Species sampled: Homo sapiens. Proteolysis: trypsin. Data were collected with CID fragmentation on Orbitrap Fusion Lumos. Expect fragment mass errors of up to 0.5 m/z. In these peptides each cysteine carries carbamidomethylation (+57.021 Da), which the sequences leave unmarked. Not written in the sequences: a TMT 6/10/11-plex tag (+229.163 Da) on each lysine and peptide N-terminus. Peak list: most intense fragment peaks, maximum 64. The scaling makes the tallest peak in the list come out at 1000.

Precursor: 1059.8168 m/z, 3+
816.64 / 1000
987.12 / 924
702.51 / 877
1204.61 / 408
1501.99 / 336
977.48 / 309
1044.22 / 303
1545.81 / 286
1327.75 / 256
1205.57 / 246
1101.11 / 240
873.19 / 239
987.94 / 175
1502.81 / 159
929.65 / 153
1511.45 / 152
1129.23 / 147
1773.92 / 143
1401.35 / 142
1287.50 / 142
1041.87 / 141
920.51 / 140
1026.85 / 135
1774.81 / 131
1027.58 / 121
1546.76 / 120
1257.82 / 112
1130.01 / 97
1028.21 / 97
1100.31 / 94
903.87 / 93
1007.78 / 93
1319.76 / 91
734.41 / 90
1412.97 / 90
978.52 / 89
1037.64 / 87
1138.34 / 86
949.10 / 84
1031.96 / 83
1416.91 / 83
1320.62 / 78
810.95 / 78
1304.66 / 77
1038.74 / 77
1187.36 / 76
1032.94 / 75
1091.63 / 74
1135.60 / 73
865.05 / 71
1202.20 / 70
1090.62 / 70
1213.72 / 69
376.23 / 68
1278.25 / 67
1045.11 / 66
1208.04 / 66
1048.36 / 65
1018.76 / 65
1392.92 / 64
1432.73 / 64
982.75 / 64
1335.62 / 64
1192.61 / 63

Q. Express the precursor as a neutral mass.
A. 3176.429 Da; that is (m/z − 1.00728) times 3.

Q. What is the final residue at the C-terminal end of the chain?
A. Arginine, R.

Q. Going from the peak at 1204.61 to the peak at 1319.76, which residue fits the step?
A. Measured gap 115.15 versus residue mass 115.03: a match to aspartate (D).

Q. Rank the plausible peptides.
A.
1. YCERGCFSDLDLIDNLGPAMMLSDR [90%]

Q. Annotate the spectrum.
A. y6-18 = 734.41, b11^2 = 816.64, y8 = 920.51, y9 = 977.48, y9 13C = 978.52, b14^2 = 987.12, a6 = 1027.58, b15^2 = 1044.22, y10 = 1090.62, b16^2 = 1101.11, y11 = 1204.61, y11 13C = 1205.57, b19^2 = 1213.72, y12 = 1319.76, y12 13C = 1320.62, b21-18^2 = 1335.62, b22^2 = 1401.35, y13 = 1432.73, b24^2 = 1501.99, y14 = 1545.81, y14 13C = 1546.76, y16 = 1773.92, y16 13C = 1774.81

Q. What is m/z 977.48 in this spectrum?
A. You are looking at y9 at m/z 977.48, which corresponds to the last 9 residues (GPAMMLSDR), charge 1+.

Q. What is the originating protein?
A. Nuclear pore complex protein Nup85 (NUP85, Q9BW27), residues 510 to 534.

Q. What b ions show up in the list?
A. b11, b14, b15, b16, b19, b22 and b24.